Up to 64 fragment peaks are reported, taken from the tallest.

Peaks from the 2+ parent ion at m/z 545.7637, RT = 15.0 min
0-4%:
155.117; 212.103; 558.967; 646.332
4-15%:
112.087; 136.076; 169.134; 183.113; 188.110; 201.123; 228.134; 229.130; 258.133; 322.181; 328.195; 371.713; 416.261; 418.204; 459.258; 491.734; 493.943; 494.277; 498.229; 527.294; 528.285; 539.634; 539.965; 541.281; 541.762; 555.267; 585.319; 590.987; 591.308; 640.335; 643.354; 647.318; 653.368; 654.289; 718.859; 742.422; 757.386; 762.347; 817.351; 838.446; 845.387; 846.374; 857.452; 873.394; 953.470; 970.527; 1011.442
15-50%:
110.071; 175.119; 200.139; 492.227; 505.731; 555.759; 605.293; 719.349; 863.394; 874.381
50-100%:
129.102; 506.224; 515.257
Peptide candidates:
1. NITDMGPNTK (0.90)
PTMs: none | Elemental formula: C44H75N13O17S | Calculated monoisotopic mass: 1089.5125 Da
Identified fragments: 129.10 y(1)-H2O, 200.14 a(2), 228.13 b(2), 459.26 y(4), 647.32 y(6), 762.35 y(7), 845.39 y(8)-H2O, 846.37 y(8)-NH3, 863.39 y(8)

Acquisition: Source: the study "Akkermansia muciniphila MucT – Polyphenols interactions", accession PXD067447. This sample is of Akkermansia muciniphila ATCC BAA-835 origin. Recorded for this sample: strain: MucT (ATCC BAA-835); material: cells; medium: basal medium; treatment: vehicle control; time: 12 h. Digestion was done with trypsin. The peptide ions were fragmented by HCD; the mass spectrometer was Orbitrap Exploris 480.